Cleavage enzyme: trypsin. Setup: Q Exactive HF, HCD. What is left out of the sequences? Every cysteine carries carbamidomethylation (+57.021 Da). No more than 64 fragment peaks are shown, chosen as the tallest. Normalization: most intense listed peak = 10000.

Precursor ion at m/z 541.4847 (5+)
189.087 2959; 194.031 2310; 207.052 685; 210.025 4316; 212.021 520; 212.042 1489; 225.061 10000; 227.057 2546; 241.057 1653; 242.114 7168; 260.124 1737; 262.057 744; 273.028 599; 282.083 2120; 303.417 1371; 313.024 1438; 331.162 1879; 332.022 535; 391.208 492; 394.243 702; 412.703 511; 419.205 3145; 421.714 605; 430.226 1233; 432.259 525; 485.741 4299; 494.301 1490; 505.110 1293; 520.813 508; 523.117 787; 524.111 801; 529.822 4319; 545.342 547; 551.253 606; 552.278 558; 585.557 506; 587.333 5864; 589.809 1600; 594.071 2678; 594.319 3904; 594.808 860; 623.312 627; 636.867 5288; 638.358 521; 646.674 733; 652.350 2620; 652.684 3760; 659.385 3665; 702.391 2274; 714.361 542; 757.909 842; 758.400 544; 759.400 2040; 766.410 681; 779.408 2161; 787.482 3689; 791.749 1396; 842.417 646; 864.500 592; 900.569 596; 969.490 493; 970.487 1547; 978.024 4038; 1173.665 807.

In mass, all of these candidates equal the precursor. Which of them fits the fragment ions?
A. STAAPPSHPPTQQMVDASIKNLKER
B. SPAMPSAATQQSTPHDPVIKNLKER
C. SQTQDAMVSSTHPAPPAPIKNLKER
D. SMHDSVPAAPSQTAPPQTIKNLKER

It's A: STAAPPSHPPTQQMVDASIKNLKER.

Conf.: 0.99
Ions assigned: 432.259 [y3 +KER]; 545.342 [y4 +L]; 659.385 [y5 +N]; 787.482 [y6 +K]; 394.243 [y6^2+]; 900.569 [y7 +I]; 494.301 [y8^2+ +S]; 529.822 [y9^2+ +A]; 1173.665 [y10 +D]; 587.333 [y10^2+]; 636.867 [y11^2+ +V]; 702.391 [y12^2+ +M]; 978.024 [y17^2+]; 652.350 [y17^3+]; 759.400 [y20^3+ +PSH]; 791.749 [y21^3+ +P]; 189.087 [b2 +ST]; 260.124 [b3 +A]; 331.162 [b4 +A]; 520.813 [y9-H2O^2+]; 757.909 [y13-NH3^2+]; 242.114 [b3-H2O]; 419.205 [PPSH internal]; 552.278 [PPTQQ internal]; 652.684 [y17^3+ isotope]